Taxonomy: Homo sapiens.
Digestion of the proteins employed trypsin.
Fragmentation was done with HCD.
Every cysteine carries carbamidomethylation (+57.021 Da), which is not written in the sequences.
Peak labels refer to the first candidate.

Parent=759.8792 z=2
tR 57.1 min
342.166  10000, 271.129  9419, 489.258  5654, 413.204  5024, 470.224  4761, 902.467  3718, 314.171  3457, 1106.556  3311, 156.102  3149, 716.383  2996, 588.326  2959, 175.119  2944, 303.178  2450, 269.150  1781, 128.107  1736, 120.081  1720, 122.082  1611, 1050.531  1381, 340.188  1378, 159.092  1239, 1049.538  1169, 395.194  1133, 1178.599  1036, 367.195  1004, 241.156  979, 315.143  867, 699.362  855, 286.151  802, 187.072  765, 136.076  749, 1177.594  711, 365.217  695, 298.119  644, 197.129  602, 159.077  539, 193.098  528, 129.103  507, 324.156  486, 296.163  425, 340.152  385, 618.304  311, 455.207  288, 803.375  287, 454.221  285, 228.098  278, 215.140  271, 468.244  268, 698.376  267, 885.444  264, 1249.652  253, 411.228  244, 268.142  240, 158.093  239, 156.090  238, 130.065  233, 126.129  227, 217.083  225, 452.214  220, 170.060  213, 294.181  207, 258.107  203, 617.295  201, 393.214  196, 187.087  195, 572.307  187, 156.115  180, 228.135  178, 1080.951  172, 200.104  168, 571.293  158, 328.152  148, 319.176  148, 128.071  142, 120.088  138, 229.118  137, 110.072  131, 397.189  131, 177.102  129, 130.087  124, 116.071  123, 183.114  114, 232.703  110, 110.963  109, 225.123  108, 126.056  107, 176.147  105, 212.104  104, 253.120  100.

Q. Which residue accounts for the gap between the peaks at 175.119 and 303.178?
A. Delta = 128.059; match: glutamine (Q) (residue mass 128.059).

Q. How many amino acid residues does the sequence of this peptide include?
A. Residues: 12.

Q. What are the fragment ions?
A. [(175.119, "y1"), (303.178, "y2"), (489.258, "y3"), (588.326, "y4"), (716.383, "y5"), (902.467, "y6"), (1049.538, "y7"), (1106.556, "y8"), (1177.594, "y9"), (156.102, "b1"), (271.129, "b2"), (342.166, "b3"), (413.204, "b4"), (470.224, "b5"), (617.295, "b6"), (803.375, "b7"), (158.093, "y1-NH3"), (286.151, "y2-NH3"), (699.362, "y5-NH3"), (885.444, "y6-NH3"), (253.120, "b2-H2O"), (324.156, "b3-H2O"), (395.194, "b4-H2O"), (452.214, "b5-H2O"), (128.107, "a1"), (314.171, "a3"), (159.077, "internal-DA-CO"), (187.072, "internal-DA"), (200.104, "internal-AAG"), (228.135, "internal-QV"), (258.107, "internal-DAA"), (120.081, "immonium F"), (159.092, "immonium W"), (1178.599, "y9 M+1")]

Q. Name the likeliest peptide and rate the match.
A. [Acetyl]-LDAAGFWQVWQR [99%]

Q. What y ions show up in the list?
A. y1, y2, y3, y4, y5, y6, y7, y8 and y9.